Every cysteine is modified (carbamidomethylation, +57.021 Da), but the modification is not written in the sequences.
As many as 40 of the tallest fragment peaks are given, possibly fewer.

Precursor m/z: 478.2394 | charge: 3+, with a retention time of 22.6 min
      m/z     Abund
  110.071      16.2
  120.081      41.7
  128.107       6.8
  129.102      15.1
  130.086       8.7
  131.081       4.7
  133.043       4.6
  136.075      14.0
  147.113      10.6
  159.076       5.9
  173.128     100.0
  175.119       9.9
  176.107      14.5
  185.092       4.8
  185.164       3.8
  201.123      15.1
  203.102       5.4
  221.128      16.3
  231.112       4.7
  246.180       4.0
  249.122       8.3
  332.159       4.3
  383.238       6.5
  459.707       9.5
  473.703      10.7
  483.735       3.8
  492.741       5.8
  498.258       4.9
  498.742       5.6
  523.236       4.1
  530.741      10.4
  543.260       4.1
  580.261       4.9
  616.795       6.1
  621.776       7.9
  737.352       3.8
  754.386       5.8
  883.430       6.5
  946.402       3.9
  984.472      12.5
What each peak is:
imm H	110.071
imm F	120.081
y1-H2O	129.102
y1-NH3	130.086
y1	147.113
a2	173.128
internal TT-H2O	185.092
b2	201.123
internal TT	203.102
internal FT-CO	221.128
internal FT-H2O	231.112
y2	246.180
internal FT	249.122
y3	383.238
y8-H2O^2	483.735
y8^2	492.741
y4	498.258
y9^2	543.260
y10^2	616.795
y6-NH3	737.352
y6	754.386
y7	883.430
y8	984.472
Peptide matches:
1) SIFTTEQQDHVK [99%]
Formula: C62H97N17O22
Calculated mass: 1431.6994 Da
Matched intensity: 71%
Bonds covered: 9 of 11
Organism: Homo sapiens
Neutral mass: 1431.696 Da
Order not fixed by the main ion series: S1-I2

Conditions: The origin of the sample is Homo sapiens. The study characterises the normal human urinary proteome and endogenous peptidome as a reference for biomarker discovery. Urine from six healthy individuals was separated by ultrafiltration into a protein fraction and an endogenous peptide fraction, which were each fractionated and analysed by LC-MS/MS in duplicate injections. Sample details: material: urine; clinical group: healthy; extract: protein fraction (ultrafiltration retentate, digested); fraction: fraction 6; method: LC-MS/MS, Q Exactive. Spectra were acquired by HCD fragmentation.